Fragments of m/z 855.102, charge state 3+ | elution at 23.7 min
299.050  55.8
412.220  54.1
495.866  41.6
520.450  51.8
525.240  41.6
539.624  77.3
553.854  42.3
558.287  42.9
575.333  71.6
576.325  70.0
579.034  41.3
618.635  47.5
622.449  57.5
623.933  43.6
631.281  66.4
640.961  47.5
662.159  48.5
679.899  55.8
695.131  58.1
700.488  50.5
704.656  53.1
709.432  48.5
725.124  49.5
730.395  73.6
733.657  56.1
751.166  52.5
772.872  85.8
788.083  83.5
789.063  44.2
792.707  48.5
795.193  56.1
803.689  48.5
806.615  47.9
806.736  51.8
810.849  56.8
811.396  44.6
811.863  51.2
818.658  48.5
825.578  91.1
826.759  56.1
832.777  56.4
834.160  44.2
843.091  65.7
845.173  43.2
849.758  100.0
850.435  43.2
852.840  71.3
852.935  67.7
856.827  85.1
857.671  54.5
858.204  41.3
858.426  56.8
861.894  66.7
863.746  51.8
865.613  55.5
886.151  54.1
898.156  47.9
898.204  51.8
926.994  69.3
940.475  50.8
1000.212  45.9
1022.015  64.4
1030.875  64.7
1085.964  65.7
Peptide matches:
1. SPQVIKETHKPLGDWRYSYMQ (60%)
2. something unlisted (40%)
Measured neutral mass: 2562.284 Da
Interpreted peaks: 679.899 [b12^2], 412.220 [b4], 850.435 [b15-NH3^2]

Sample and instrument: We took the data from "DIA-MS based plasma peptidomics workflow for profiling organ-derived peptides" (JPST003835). Sample: Mus musculus. Sample details: material: liver; extract: endogenous peptide extract. The peptides went into the measurement without being digested by a protease. The instrument was timsTOF HT.